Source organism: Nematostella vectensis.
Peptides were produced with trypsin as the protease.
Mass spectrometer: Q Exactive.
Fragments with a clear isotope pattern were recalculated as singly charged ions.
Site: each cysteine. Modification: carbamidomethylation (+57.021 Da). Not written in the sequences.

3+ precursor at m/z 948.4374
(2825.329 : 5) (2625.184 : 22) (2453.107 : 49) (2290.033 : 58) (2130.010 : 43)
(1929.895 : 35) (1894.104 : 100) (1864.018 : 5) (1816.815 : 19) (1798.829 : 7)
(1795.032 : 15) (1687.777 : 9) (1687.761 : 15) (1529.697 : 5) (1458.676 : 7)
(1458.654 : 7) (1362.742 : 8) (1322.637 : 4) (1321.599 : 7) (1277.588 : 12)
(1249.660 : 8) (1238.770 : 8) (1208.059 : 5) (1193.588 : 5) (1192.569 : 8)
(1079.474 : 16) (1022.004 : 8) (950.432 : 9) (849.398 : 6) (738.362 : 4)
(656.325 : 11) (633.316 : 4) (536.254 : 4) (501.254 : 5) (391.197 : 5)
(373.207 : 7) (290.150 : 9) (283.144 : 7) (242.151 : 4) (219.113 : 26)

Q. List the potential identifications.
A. FAATYCSIIEGTAHEIETSELCGGAR, probability 0.99

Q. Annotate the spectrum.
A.
b2	219.113
b3	290.150
b4	391.197
b5-H2O	536.254
y6	633.316
y8	849.398
y9	950.432
y19 2+	1022.004
y10	1079.474
y11	1192.569
y23 2+	1277.588
y12	1321.599
y13	1458.654
y14	1529.697
y16	1687.777
y17-H2O	1798.829
y17	1816.815
y18	1929.895
y20	2130.010
y21	2290.033
y22	2453.107
y24	2625.184

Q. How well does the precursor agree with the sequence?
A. Since the calculated m/z is 948.4373, the error works out to +0.1 ppm.